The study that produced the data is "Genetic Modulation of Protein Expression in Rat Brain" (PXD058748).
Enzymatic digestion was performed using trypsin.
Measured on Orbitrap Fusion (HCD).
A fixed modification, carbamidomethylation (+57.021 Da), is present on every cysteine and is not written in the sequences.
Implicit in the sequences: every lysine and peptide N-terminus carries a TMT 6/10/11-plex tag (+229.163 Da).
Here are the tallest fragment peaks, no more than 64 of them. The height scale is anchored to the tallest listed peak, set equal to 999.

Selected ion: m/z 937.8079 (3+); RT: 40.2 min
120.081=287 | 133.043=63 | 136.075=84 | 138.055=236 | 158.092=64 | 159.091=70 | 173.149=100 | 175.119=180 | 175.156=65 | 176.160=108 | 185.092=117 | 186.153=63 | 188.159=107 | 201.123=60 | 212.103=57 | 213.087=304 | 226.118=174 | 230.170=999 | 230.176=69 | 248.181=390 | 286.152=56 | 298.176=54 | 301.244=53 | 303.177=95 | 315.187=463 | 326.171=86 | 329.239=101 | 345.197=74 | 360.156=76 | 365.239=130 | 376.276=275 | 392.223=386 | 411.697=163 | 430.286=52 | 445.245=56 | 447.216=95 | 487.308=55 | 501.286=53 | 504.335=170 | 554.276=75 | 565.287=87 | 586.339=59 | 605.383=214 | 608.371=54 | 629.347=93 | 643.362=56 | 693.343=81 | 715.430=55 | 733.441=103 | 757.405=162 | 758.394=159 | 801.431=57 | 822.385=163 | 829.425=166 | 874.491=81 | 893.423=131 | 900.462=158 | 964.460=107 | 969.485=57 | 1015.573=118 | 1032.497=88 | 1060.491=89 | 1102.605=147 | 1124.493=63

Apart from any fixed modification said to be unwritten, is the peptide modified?
Yes, it has oxidation on M1.

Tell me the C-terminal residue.
Lysine (K).

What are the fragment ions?
* 376.276 = y1 +K
* 504.335 = y2 +Q
* 605.383 = y3 +T
* 733.441 = y4 +Q
* 1015.573 = y7 +GPQ
* 1102.605 = y8 +S
* 565.287 = b3 +M[Oxidation]TS
* 693.343 = b4 +Q
* 822.385 = b5 +E
* 893.423 = b6 +A
* 964.460 = b7 +A
* 1124.493 = b8 +C
* 487.308 = y2-17
* 715.430 = y4-18
* 501.286 = b3-64
* 629.347 = b4-64
* 829.425 = b6-64
* 900.462 = b7-64
* 1060.491 = b8-64
* 326.171 = int(PDI)
* 360.156 = int(FPD)
* 120.081 = immonium F
* 133.043 = immonium C(cam)
* 230.170 = whole tag

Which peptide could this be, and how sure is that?
1. M[Oxidation]TSQEAACFPDIISGPQQTQK: 99%

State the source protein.
Lysine-specific histone demethylase (Kdm1a, A0ABK0LI04), residues 188 to 208.

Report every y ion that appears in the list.
y1, y2, y3, y4, y7 and y8.

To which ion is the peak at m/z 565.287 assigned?
Ion b3 is the peak at m/z 565.287: the first 3 residues (MTS), charge 1+.